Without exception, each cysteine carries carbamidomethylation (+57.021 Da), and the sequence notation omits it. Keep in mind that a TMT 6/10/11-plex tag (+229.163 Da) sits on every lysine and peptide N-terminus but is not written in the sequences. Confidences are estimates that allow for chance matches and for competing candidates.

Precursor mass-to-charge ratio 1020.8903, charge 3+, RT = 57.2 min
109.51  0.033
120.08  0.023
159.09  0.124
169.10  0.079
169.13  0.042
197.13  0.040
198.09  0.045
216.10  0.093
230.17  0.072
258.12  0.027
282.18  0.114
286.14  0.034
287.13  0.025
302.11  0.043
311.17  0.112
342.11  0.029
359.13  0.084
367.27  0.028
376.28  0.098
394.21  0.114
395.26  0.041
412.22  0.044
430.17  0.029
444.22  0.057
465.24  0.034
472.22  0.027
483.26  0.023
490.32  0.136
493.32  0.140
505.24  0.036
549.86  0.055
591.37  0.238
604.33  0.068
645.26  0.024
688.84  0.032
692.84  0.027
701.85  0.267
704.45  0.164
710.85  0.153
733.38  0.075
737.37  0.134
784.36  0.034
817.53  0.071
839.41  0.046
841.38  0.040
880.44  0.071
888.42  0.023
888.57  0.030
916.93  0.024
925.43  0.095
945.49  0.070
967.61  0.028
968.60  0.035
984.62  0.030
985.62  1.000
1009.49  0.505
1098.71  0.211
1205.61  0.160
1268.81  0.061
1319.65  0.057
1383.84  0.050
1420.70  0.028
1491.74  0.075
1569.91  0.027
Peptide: AM(ox)GVEFEPVNTAWDGIIPALLTNK
Confidence: 0.99
Alternatives: -
Calculated mass: 3059.6407 Da; Share of listed intensity explained: 78%; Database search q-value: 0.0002; Protein match: Amino acid ABC transporter substrate-binding protein (DQK91_19230, A0A6P1ZBH2); Position in protein: 74-97; Measured neutral mass: 3059.649 Da
Peaks accounted for: 120.08 imm F; 159.09 imm W; 169.10 internal-PA; 169.13 internal-PV-CO; 197.13 internal-PV; 198.09 internal-NT-H2O; 216.10 internal-NT; 230.17 whole tag; 258.12 internal-AW; 282.18 internal-IPA; 286.14 internal-GVE; 287.13 internal-NTA; 302.11 internal-WD; 311.17 internal-PVN; 359.13 internal-WDG; 376.28 y1; 395.26 internal-IIPA; 412.22 internal-PVNT; 430.17 internal-AWDG; 472.22 internal-WDGI; 483.26 internal-PVNTA; 490.32 y2; 493.32 y7++; 549.86 y8++; 591.37 y3; 604.33 b4; 704.45 y4; 733.38 b5; 817.53 y5; 880.44 b6; 888.57 y6; 945.49 b7-CH4SO; 967.61 y7-H2O; 968.60 y7-NH3; 985.62 y7; 1009.49 b7; 1098.71 y8; 1205.61 b9; 1268.81 y10; 1319.65 b10; 1383.84 y11; 1420.70 b11; 1491.74 b12; 1569.91 y12

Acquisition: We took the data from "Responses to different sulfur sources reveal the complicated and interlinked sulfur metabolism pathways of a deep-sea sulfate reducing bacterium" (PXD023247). In terms of species, the sample is from Oceanidesulfovibrio marinus. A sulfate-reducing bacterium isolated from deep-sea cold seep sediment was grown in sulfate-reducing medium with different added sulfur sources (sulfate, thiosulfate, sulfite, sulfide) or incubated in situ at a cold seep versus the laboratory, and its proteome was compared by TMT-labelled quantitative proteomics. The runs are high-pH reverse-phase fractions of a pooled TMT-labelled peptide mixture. Experimental condition: run type: fraction series; strain: CS1; material: cells. Enzyme: trypsin. The peptide ions were fragmented by HCD; the mass spectrometer was Q Exactive Plus.